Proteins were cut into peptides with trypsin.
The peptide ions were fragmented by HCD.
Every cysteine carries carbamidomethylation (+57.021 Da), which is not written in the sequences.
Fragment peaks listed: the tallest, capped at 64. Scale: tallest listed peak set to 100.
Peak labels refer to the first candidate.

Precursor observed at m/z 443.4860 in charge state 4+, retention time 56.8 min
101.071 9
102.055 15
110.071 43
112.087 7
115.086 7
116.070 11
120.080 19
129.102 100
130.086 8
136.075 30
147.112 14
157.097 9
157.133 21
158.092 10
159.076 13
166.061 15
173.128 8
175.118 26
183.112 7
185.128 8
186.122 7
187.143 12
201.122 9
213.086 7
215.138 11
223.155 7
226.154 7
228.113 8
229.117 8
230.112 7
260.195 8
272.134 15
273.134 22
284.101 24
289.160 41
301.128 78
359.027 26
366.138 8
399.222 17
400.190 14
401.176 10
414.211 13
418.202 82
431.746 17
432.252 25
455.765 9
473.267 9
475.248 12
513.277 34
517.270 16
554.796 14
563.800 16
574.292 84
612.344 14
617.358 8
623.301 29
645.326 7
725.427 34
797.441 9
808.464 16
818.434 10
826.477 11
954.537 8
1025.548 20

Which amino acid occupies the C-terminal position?
Residue: arginine (R).

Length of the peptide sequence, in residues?
The peptide is 16 residues long.

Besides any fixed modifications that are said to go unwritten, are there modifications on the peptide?
No, there is none to report.

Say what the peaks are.
y1 (175.118) | y2 (289.160) | y3 (418.202) | y4 (517.270) | y5 (574.292) | y6 (645.326) | b2 (301.128) | b3 (414.211) | b4 (513.277) | b7 (797.441) | b7^2+ (399.222) | b8^2+ (455.765) | b9 (1025.548) | b10^2+ (563.800) | y1-NH3 (158.092) | y2-NH3 (272.134) | y3-H2O (400.190) | y3-NH3 (401.176) | b10-H2O^2+ (554.796) | a2 (273.134) | int. GV-CO (129.102) | int. GV (157.097) | int. AL-CO (157.133) | int. AL (185.128) | int. LD-CO (201.122) | int. LD (229.117) | int. TAG (230.112) | E immonium (102.055) | H immonium (110.071) | R-NH3 immonium (112.087) | Y immonium (136.075)

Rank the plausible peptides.
YHIVRGALDTAGVENR (confidence 0.99)

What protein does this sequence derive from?
Small ribosomal subunit protein uS12 (rpsL, P21472), residues 108 to 123.